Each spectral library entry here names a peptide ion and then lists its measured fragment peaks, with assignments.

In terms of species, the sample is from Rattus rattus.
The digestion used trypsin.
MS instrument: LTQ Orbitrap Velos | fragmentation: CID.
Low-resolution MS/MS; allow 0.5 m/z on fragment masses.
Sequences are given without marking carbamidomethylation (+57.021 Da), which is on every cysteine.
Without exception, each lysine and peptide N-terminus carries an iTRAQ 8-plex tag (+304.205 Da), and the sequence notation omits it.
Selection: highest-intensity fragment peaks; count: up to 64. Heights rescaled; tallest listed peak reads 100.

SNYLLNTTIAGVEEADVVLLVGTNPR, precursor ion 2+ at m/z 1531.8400
506.36	12	b2
544.26	27	y5
641.37	18	a3
643.40	8	y6
669.41	32	b3
670.44	8	b3 isotope
756.50	22	y7
782.54	24	b4
783.50	15	b4 isotope
869.71	14	y8
870.56	14	?
895.58	34	b5
896.69	12	b5 isotope
968.74	17	y9
969.65	10	y9 isotope
1009.64	27	b6
1010.67	9	b6 isotope
1067.75	42	y10
1068.76	36	?
1069.81	10	?
1110.67	7	b7
1175.79	7	?
1182.86	13	y11
1183.68	9	?
1184.84	7	?
1193.72	29	b8-18
1194.73	13	?
1211.83	14	b8
1212.79	7	b8 isotope
1253.74	23	y12
1254.76	14	y12 isotope
1306.79	30	b9-18
1307.74	35	b9-17
1324.94	25	b9
1325.84	9	b9 isotope
1378.85	8	b10-17
1382.83	23	y13
1383.77	14	y13 isotope
1395.87	25	b10
1396.75	21	b10 isotope
1452.91	14	b11
1453.91	9	b11 isotope
1493.84	20	y14-18
1494.86	12	?
1551.78	14	?
1552.86	7	?
1611.01	11	y15
1611.97	15	?
1667.90	69	y16
1668.94	59	y16 isotope
1669.83	37	?
1682.03	13	?
1738.94	63	y17
1739.92	100	?
1741.11	47	?
1852.09	19	y18
1853.13	38	?
1854.23	14	?
1881.90	7	?
1952.74	16	?
1953.88	26	?
1954.92	18	?
1995.71	9	?
1996.80	21	?
Certainty: 99%

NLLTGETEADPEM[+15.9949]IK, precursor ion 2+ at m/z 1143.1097
419.34	9	b1
451.39	11	y1
504.35	3	a2
532.42	9	b2
645.36	11	b3
646.41	3	b3 isotope
647.38	4	?
655.24	3	?
711.33	4	y3
719.30	2	?
728.35	4	b4-18
746.30	6	b4
803.30	3	b5
872.61	3	?
873.33	35	?
874.30	15	?
919.26	3	?
932.28	10	b6
933.27	5	b6 isotope
937.29	55	y5
938.25	23	y5 isotope
939.22	4	?
988.33	2	?
1033.29	4	?
1034.21	3	?
1052.20	3	?
1053.30	3	?
1059.29	3	?
1102.39	4	?
1103.24	3	?
1111.34	100	?
1162.26	4	?
1163.09	7	?
1163.99	4	?
1233.89	7	?
1234.85	6	?
1289.65	3	?
1330.85	6	b10-18
1331.85	7	b10-17
1332.85	3	b10-17 isotope
1348.24	30	?
1348.90	99	b10
1349.83	58	b10 isotope
1350.80	11	?
1353.68	5	y9
1354.84	3	y9 isotope
1475.80	2	?
1539.67	6	y11
1540.89	5	?
1574.88	5	b12
1575.86	3	b12 isotope
1576.83	4	?
1640.83	4	y12
1641.83	4	y12 isotope
1753.97	4	y13
1834.09	3	?
1835.00	5	b14
1835.93	3	b14 isotope
1916.12	3	?
1917.09	7	?
1917.96	2	?
1979.99	6	?
1981.01	9	?
1982.01	4	?
Certainty: 99%

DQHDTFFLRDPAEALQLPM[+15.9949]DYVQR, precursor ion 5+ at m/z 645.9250
303.24	2	y2
360.27	3	?
400.82	3	?
402.35	12	y3
418.46	2	?
420.34	9	b1
430.92	6	?
451.42	9	b5(2+)
462.98	81	y7(2+)
463.87	11	?
487.64	2	?
515.99	4	?
519.46	13	y8(2+)
520.42	3	?
524.87	3	?
526.45	3	?
527.35	4	?
528.45	2	?
532.48	2	?
533.47	3	?
548.32	3	?
564.44	3	?
565.33	6	y4
566.40	3	y4 isotope
576.61	6	?
583.74	7	?
650.44	69	b14(3+)
678.71	4	?
680.37	14	y5
681.39	4	y5 isotope
687.04	3	?
688.04	27	b15(3+)
693.80	9	?
721.24	2	?
724.60	2	?
725.47	4	?
730.34	40	?
730.95	100	?
731.96	4	?
752.86	2	?
753.60	2	?
764.77	2	?
768.35	23	b17(3+)
768.96	11	?
790.66	6	?
827.42	5	y6
860.54	3	?
874.82	3	?
881.58	2	y15(2+)
886.19	3	?
888.30	5	?
924.50	49	y7
925.52	24	y7 isotope
926.49	9	?
939.22	10	b13(2+)
940.22	2	?
974.79	33	b14(2+)
975.66	8	?
1031.28	12	b15(2+)
1032.17	3	?
1037.56	4	y8
1038.63	2	y8 isotope
1095.39	14	b16(2+)
1096.24	7	?
Certainty: 99%